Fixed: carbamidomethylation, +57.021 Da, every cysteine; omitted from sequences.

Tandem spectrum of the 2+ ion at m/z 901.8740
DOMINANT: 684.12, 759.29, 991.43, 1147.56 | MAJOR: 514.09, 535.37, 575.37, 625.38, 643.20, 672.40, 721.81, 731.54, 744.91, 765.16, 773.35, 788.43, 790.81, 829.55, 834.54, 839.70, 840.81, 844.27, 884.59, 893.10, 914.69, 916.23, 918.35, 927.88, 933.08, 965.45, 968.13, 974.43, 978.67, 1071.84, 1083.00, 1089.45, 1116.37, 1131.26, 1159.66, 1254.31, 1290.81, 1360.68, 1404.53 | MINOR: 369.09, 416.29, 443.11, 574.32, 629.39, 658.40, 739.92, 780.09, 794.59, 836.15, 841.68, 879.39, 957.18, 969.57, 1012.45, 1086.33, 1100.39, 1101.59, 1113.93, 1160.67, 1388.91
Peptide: LISEAEADSNTSADGS(+79.97)R (90%); or LISEAEADSNTS(+79.97)ADGSR (5%)
The peaks do not settle the modification site.
Chemical formula: C67H112N21O35P; Explained intensity: 28%; Bond coverage: 8 of 16; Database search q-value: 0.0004; Measured neutral mass: 1801.733 Da; Residues whose order the peaks leave open: L1-E4, A5-E6, S9-N10, S12-A13, G15-R17
Interpreted peaks under the best match: 416.29 (y4-H3PO4); 443.11 (b4); 514.09 (y4); 574.32 (y6-H3PO4); 625.38 (b6-H2O); 643.20 (b6); 672.40 (y6); 739.92 (y15-H3PO4²⁺); 773.35 (y7); 780.09 (y15-H2O²⁺); 829.55 (b8); 893.10 (precursor-H2O²⁺); 974.43 (y9); 991.43 (y10-H3PO4); 1012.45 (b10-H2O); 1089.45 (y10); 1360.68 (y13); 1404.53 (b14)

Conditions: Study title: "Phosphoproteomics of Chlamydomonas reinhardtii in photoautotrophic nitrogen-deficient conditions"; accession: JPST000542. Recorded for this sample: organism: Chlamydomonas reinhardtii; material: cells; genotype: wild type; medium: photoautotrophic, nitrogen-deficient, air with 5% CO2. enzyme=trypsin. Acquisition instrument: LTQ Orbitrap. Fragment m/z values are accurate only to about 0.5.